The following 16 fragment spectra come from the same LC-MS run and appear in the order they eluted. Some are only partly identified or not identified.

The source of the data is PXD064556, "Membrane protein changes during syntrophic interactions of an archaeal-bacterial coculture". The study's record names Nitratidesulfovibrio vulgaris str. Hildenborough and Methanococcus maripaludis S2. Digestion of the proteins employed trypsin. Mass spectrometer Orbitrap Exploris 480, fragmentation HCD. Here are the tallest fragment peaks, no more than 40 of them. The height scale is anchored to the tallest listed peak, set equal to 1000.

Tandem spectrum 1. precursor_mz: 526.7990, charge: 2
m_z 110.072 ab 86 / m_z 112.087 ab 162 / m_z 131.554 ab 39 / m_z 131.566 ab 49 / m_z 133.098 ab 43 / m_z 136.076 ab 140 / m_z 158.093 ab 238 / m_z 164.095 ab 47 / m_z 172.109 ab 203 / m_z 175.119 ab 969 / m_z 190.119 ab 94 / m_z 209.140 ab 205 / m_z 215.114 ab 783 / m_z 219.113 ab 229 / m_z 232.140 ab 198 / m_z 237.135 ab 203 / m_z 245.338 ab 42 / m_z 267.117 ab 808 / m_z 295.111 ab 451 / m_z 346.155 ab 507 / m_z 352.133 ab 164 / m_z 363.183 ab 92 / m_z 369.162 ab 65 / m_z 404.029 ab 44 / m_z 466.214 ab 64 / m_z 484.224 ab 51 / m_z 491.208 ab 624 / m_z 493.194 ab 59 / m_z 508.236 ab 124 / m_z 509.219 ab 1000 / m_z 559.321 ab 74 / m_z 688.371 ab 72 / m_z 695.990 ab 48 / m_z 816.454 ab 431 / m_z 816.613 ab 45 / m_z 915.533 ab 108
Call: HVKEGDVLR
Match confidence: 0.90
Formula: C45H77N15O14
Calculated mass: 1051.5774 Da
Intensity explained: 30%
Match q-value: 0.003
Residues the ladder does not order: G5-L8
Assigned peaks:
110.07 → imm(H)
112.09 → imm(R-NH3)
158.09 → y1-NH3
175.12 → y1
209.14 → a2
237.14 → b2
559.32 → y5
688.37 → y6
816.45 → y7
915.53 → y8

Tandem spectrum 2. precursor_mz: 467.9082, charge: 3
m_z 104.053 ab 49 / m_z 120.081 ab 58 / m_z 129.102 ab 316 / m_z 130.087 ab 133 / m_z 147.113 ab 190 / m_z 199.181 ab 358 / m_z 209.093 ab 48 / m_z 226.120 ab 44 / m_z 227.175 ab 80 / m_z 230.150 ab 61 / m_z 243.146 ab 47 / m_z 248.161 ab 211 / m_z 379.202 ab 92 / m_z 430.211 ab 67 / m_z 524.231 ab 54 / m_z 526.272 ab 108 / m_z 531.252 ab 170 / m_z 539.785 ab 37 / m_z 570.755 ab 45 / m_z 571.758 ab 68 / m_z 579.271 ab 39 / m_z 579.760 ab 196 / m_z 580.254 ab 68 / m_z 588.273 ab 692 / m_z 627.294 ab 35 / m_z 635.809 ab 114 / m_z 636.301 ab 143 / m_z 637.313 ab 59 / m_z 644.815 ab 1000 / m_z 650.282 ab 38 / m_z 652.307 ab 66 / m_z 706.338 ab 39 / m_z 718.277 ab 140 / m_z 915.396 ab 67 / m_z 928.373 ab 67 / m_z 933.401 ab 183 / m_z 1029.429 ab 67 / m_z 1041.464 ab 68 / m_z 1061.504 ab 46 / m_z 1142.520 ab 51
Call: no peptide assigned

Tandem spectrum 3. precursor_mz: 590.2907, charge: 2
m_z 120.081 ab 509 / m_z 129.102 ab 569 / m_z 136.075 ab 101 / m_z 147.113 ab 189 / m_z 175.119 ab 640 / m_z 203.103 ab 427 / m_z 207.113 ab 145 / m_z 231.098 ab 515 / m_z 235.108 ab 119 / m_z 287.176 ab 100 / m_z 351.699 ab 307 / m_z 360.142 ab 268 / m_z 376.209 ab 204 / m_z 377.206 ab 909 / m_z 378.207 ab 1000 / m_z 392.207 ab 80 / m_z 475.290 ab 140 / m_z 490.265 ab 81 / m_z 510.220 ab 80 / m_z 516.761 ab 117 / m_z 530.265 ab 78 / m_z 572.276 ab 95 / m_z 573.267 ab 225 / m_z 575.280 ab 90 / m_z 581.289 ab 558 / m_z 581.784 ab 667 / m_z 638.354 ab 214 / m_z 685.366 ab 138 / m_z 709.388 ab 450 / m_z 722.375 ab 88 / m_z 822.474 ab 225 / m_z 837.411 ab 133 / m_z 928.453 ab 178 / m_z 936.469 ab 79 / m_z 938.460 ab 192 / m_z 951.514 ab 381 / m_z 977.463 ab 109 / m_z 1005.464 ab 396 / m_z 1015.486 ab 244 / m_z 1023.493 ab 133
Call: FSNEERIER
Match confidence: 0.85
Formula: C49H78N16O18
Calculated mass: 1178.5680 Da
Intensity explained: 37%
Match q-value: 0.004
Residues the ladder does not order: N3-E4, R6-E8
Assigned peaks:
120.08 → imm(F)
175.12 → y1
207.11 → a2
235.11 → b2
287.18 → y4 2+
351.70 → y5 2+
516.76 → y8 2+
581.29 → p-H2O 2+
581.78 → p-NH3 2+
685.37 → y5-NH3
928.45 → y7-NH3
1005.46 → b8
1015.49 → y8-NH3

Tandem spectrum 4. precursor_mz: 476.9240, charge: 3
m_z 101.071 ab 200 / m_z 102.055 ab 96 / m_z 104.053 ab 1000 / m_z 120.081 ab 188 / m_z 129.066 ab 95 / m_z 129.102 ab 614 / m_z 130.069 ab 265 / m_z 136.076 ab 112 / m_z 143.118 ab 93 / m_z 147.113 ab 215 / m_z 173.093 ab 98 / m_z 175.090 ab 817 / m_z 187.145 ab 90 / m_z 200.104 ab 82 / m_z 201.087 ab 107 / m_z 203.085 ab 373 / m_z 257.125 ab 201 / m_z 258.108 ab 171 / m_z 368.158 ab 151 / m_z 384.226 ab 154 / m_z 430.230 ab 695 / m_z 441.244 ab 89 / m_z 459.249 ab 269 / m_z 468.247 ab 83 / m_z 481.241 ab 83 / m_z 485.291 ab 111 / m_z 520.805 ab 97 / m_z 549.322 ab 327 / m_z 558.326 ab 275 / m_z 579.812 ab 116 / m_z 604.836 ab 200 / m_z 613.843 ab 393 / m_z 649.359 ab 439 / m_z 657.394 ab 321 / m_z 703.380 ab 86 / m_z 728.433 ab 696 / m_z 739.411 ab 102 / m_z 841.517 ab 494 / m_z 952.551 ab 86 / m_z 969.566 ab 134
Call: unassigned

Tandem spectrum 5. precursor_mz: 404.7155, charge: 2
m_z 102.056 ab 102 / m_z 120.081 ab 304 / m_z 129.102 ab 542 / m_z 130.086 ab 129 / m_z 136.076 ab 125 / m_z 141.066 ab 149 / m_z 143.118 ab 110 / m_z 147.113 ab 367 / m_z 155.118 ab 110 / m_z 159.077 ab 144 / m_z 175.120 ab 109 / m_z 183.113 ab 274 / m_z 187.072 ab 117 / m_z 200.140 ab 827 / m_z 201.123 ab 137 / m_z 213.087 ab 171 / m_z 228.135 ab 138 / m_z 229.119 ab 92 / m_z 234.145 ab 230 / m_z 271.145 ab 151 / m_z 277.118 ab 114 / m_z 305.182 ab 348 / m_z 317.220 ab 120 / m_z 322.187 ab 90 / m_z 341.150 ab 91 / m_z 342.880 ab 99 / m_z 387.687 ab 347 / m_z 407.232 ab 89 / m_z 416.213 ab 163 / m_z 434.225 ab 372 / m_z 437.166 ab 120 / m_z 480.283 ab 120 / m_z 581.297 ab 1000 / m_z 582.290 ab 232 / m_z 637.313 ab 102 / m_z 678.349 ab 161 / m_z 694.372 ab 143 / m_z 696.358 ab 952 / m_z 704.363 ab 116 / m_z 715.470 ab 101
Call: NLFEASK
Match confidence: 0.98
Formula: C36H57N9O12
Calculated mass: 807.4127 Da
Intensity explained: 55%
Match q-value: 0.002
Residues the ladder does not order: none
Assigned peaks:
102.06 → imm(E)
120.08 → imm(F)
129.10 → y1-H2O
130.09 → y1-NH3
141.07 → int(AS-H2O)
147.11 → y1
159.08 → int(AS)
200.14 → a2
228.14 → b2
234.15 → y2
277.12 → int(FE)
305.18 → y3
416.21 → y4-H2O
434.23 → y4
581.30 → y5
694.37 → y6

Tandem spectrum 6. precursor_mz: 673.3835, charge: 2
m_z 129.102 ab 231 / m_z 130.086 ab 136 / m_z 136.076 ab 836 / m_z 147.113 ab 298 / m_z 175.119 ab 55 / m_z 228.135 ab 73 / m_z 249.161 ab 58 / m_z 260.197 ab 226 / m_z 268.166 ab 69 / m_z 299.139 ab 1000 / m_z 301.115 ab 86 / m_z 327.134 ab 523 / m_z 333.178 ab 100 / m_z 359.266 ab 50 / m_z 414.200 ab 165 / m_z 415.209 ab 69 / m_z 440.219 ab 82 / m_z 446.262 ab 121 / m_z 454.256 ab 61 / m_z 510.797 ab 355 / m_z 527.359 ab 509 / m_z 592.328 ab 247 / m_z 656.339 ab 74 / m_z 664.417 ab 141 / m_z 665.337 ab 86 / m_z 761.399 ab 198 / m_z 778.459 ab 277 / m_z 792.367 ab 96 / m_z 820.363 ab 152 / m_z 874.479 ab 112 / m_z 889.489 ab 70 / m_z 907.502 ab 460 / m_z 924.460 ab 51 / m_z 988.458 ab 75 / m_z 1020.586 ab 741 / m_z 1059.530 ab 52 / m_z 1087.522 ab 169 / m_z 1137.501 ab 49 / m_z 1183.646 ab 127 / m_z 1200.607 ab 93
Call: EIKEITDEKLK
Match confidence: 0.35
Next best: FPIRTTPEGSIK [0.20]
Assigned peaks, taking the likeliest candidate:
129.10 → y1-H2O
130.09 → y1-NH3
147.11 → y1
260.20 → y2

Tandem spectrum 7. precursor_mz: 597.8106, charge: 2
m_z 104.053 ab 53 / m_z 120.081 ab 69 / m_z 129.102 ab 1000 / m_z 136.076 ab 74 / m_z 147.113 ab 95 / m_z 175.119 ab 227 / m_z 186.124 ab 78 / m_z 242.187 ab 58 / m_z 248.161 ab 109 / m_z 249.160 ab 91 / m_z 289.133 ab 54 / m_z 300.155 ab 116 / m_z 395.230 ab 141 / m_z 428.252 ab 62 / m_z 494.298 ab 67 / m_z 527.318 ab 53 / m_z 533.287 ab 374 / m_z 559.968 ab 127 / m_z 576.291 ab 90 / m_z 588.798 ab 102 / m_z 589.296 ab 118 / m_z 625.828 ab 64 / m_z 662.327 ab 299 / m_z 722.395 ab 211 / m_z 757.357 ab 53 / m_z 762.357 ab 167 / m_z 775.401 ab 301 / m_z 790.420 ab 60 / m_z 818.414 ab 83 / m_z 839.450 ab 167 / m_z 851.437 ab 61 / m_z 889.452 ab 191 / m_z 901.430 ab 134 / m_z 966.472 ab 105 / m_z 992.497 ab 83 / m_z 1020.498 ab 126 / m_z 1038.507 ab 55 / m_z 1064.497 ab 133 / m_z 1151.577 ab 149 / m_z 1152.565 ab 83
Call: unidentified
Several fragments fit a peptide of similar m/z: IKGEIVGKDEPMVFTK (3+, m/z 597.66): y1 147.11, b2 242.19, y2 248.16, y3 395.23, b4 428.25, y4 494.30, y6 722.40, y7 851.44, y10 1151.58

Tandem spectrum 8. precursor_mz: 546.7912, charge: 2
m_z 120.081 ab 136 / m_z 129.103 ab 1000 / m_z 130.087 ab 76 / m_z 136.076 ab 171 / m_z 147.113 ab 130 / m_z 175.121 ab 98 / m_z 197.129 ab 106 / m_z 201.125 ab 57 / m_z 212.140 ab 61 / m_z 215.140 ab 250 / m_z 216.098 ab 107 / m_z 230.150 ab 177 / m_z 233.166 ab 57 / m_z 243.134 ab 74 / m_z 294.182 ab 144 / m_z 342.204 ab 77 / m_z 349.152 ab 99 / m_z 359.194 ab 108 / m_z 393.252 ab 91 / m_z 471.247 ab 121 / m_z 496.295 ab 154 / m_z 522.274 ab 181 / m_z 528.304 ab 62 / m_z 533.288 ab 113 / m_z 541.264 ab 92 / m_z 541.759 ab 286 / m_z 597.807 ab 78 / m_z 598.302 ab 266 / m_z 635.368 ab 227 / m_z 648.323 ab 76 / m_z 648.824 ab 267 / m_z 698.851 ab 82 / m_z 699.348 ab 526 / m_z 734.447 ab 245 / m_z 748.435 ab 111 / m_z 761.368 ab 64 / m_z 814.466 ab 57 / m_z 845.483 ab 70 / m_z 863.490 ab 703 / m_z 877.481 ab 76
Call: NTELIFNNK
Match confidence: 0.90
Formula: C48H77N13O16
Calculated mass: 1091.5611 Da
Intensity explained: 24%
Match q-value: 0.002
Residues the ladder does not order: N1-T2, L4-N8
Assigned peaks:
120.08 → imm(F)
129.10 → y1-H2O
130.09 → y1-NH3
147.11 → y1
216.10 → b2
748.44 → y6
877.48 → y7
Probably mixed in: TKEVLEVFK (2+, m/z 546.82): b2 230.15, y2 294.18, b3 359.19, y3 393.25, y6 734.45, y7 863.49

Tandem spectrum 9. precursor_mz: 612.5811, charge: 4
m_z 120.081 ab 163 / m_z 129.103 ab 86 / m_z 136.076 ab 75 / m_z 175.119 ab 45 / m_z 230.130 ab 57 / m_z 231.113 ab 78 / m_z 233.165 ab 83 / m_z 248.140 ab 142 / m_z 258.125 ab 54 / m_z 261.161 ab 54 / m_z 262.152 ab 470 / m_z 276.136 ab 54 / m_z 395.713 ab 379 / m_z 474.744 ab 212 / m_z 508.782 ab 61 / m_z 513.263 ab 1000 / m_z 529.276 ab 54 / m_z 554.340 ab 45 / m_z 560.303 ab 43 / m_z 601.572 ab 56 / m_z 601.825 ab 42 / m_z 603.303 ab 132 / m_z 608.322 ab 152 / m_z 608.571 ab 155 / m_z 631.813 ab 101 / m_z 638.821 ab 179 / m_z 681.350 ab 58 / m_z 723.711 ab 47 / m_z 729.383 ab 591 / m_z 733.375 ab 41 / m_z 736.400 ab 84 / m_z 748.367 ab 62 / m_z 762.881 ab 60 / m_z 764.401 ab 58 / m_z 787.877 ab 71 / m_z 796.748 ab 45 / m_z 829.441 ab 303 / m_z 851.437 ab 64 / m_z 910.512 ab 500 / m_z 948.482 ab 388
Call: RLVNALQDIRAEYDGTVRDSR
Match confidence: 0.90
Formula: C102H171N35O35
Calculated mass: 2446.2677 Da
Intensity explained: 59%
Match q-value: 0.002
Residues the ladder does not order: L2-A5, L6-D8, I9-D14, G15-D19
Assigned peaks:
136.08 → imm(Y)
175.12 → y1
262.15 → y2
395.71 → y7 2+
513.26 → y13 3+
554.34 → b5
608.32 → p-NH3 4+
608.57 → p-NH3 4+ isotope
729.38 → b19 3+
764.40 → y20 3+
829.44 → b14 2+
910.51 → b8

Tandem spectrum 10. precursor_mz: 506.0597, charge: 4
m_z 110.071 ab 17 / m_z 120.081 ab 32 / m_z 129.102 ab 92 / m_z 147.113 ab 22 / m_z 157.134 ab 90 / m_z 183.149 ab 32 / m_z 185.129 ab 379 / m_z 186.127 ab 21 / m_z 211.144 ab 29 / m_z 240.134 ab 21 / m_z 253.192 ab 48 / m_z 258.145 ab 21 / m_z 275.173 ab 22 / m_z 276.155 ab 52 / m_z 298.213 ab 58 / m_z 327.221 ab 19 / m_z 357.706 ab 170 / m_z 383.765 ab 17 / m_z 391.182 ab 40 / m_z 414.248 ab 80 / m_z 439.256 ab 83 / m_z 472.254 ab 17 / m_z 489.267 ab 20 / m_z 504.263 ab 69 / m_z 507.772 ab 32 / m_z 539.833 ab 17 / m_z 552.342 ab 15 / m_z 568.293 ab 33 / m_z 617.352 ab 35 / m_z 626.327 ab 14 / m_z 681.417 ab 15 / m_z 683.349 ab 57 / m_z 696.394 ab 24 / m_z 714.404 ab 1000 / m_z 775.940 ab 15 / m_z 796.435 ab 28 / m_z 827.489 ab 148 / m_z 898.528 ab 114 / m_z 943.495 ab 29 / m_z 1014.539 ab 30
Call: no reliable match

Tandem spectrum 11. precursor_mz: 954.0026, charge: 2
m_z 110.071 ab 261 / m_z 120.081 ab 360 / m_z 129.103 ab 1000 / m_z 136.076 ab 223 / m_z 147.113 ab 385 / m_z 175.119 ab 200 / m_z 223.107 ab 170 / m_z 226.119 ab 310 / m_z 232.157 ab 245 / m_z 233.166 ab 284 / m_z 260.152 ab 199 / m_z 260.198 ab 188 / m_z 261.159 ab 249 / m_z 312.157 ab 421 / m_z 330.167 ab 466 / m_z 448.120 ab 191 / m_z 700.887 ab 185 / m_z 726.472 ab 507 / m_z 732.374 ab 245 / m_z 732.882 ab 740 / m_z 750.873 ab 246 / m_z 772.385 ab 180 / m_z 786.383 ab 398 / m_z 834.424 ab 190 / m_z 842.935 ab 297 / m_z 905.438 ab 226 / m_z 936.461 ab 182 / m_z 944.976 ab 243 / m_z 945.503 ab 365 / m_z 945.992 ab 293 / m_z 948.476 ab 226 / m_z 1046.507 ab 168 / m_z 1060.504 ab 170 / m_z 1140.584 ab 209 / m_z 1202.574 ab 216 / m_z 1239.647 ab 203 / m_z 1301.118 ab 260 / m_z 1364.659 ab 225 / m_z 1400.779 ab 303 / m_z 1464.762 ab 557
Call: unassigned

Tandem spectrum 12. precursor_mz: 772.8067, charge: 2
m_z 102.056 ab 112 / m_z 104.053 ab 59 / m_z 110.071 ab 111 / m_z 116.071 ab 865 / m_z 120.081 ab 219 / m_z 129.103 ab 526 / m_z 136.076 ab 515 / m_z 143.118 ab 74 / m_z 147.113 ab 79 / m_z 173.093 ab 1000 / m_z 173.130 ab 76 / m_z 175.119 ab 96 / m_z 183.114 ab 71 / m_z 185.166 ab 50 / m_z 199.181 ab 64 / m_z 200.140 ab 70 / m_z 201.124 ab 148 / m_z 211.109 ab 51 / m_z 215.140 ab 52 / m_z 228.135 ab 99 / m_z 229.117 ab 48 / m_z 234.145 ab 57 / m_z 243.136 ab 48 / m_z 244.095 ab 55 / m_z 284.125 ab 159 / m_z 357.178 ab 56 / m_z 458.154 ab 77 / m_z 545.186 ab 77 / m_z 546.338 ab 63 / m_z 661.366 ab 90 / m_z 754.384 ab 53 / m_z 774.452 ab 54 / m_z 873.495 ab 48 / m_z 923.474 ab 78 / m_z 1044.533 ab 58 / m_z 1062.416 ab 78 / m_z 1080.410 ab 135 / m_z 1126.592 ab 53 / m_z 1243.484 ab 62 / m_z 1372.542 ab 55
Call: no peptide assigned

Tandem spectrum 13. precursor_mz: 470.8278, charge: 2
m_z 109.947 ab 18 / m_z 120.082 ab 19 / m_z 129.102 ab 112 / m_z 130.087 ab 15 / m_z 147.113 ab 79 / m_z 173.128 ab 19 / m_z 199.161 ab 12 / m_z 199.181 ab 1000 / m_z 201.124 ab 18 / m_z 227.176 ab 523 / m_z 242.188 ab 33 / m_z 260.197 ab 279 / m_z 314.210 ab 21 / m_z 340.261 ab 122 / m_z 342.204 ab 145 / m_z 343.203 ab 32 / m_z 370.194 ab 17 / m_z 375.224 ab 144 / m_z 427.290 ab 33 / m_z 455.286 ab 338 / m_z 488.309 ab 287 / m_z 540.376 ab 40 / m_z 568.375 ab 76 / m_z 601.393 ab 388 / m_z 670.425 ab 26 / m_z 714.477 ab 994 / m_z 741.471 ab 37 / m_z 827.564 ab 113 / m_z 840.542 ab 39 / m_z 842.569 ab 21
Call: LIIILDIK
Match confidence: 0.99
Formula: C46H85N9O11
Calculated mass: 939.6369 Da
Intensity explained: 91%
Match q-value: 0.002
Residues the ladder does not order: none
Assigned peaks:
129.10 → y1-H2O
130.09 → y1-NH3
147.11 → y1
199.18 → a2
227.18 → b2
242.19 → y2-H2O
260.20 → y2
340.26 → b3
342.20 → int(ILD)
375.22 → y3
455.29 → int(IILD)
488.31 → y4
601.39 → y5
714.48 → y6
827.56 → y7

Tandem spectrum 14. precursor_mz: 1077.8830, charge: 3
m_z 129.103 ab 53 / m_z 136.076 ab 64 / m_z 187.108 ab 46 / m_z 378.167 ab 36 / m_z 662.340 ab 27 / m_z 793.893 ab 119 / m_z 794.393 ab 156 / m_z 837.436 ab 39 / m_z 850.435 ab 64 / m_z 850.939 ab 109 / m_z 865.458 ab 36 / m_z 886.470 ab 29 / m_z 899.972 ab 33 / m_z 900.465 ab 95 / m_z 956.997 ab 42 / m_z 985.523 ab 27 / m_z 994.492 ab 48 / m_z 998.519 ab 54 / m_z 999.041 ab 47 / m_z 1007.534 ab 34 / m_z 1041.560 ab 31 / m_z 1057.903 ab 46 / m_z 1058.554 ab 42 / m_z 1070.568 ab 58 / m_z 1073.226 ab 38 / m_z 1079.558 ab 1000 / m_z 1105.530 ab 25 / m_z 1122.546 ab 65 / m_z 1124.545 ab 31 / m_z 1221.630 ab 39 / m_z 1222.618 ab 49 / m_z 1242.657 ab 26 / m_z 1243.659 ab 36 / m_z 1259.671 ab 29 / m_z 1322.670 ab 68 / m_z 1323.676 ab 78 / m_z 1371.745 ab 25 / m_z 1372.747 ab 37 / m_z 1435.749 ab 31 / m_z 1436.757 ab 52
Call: no reliable match
Several fragments fit a peptide of similar m/z: DVYSGLDKHLIETDLVLTVQEDITNM[+15.9949]KK (3+, m/z 1078.56): b3 378.17, y8 994.49, y9 1122.55, y11 1322.67, y12 1435.75

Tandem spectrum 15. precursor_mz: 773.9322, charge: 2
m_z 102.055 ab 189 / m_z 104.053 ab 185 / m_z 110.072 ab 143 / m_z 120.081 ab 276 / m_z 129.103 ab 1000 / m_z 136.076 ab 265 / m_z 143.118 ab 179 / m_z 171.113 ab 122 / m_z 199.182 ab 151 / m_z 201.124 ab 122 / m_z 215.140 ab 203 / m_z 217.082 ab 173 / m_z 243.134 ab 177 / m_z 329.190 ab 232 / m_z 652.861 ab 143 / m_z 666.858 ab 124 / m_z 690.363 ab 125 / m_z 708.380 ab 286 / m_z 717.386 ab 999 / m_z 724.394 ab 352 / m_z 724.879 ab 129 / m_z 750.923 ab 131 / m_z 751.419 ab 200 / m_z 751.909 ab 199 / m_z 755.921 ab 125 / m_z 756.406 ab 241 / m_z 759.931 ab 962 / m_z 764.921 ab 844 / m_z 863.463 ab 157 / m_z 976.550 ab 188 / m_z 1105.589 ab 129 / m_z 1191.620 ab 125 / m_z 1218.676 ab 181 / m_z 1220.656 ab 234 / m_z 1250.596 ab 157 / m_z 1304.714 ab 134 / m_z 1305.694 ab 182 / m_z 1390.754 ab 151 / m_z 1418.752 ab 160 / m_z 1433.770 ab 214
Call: none found

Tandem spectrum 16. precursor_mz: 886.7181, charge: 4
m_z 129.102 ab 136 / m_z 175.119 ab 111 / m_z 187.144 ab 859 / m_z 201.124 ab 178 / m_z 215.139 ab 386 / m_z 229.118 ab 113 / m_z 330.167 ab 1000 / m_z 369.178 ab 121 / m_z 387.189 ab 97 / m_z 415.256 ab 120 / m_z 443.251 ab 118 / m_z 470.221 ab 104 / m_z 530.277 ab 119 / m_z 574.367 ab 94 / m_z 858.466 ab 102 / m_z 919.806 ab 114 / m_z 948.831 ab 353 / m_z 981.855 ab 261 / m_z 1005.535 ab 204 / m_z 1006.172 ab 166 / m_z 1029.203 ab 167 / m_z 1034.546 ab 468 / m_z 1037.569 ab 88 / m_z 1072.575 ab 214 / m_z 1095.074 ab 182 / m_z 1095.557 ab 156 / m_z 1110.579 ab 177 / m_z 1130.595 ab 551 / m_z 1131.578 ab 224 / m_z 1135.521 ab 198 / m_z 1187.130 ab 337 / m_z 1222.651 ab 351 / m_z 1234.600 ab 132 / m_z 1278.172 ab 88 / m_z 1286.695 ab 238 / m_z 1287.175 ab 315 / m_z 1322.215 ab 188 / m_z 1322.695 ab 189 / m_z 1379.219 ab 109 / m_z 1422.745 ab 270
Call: no peptide assigned